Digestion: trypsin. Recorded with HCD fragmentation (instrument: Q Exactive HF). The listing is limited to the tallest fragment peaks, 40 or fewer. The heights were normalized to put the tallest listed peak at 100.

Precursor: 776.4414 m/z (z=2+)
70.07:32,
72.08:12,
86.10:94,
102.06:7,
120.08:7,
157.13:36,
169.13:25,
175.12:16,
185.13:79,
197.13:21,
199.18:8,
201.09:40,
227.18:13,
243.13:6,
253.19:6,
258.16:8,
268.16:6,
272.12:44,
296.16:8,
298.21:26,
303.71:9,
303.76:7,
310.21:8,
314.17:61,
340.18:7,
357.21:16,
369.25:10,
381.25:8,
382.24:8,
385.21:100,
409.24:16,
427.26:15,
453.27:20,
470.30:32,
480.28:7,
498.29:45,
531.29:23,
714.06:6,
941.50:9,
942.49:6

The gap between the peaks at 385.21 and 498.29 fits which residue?
Between the peaks lies a gap of 113.08, matching leucine or isoleucine (L/I), for which the residue mass is 113.08.

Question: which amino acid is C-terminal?
R = arginine.

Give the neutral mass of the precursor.
Using (m/z − 1.00728) × 2, the mass is 1550.868 Da.

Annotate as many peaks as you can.
175.12  y1 +R
531.29  y4 +NLE
941.50  y8
185.13  b2 +LA
314.17  b3 +E
385.21  b4 +A
498.29  b5 +I
296.16  b3-H2O
480.28  b5-H2O
157.13  a2
357.21  a4
470.30  a5
169.13  internal PV-CO
197.13  internal PV
199.18  internal IL-CO
201.09  internal AE
227.18  internal IL
243.13  internal LE
272.12  internal AEA
298.21  internal AIL
310.21  internal LPV
427.26  internal EAIL
70.07  P immonium
72.08  V immonium
86.10  L/I immonium
102.06  E immonium

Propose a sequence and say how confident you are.
LAEAILPVVDNLER (0.99)

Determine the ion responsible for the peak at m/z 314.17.
m/z 314.17: b3, the first 3 residues (LAE), charge 1+.

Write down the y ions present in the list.
y1, y4 and y8.

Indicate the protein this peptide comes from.
Protein GrpE (grpE, A0ABM9MM34), residues 97 to 110.

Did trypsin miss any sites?
No missed sites.